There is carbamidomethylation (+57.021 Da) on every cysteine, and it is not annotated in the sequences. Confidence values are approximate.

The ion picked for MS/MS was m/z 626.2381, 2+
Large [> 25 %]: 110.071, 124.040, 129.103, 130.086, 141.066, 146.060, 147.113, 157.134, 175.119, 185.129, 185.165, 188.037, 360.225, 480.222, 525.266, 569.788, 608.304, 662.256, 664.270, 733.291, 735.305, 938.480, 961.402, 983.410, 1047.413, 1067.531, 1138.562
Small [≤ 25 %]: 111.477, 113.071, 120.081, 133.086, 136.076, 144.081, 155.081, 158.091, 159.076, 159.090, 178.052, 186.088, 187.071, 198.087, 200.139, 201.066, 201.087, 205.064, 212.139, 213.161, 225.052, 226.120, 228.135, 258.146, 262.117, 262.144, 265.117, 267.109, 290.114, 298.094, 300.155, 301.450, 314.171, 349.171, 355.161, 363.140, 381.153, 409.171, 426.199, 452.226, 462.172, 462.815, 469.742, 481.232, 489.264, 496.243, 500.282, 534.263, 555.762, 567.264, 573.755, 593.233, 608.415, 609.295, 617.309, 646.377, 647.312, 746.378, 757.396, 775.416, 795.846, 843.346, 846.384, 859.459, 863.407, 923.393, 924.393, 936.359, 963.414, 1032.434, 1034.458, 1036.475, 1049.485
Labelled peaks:
ion	m/z
y(1)+	147.113
y(2)+	262.144
y(3)+	349.171
y(4)+	496.243
y(7)+	843.346
y(9)+	1047.413
b(2)+	205.064
y(1)-H2O+	129.103
y(1)-NH3+	130.086
y(6)-NH3++	363.140
y(9)-CH4SO+	983.410
b(2)-CH4SO+	141.066
b(3)-CH4SO+	198.087
imm. F	120.081
Peptide: GM[+15.9949]GM[+15.9949]TDMFSDK - more likely than not, 80%; GM[+15.9949]GMTDM[+15.9949]FSDK - less likely, 10%
The doubt is over which residue is modified.
Protein's organism: Danio rerio; Observed mass: 1250.462 Da

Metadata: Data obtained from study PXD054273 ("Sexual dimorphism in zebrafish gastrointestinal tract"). The material is from Danio rerio. Sample conditions: material: gastrointestinal tract. Digestion of the proteins employed trypsin. Instrument used: Q Exactive HF. Fragmentation used: HCD.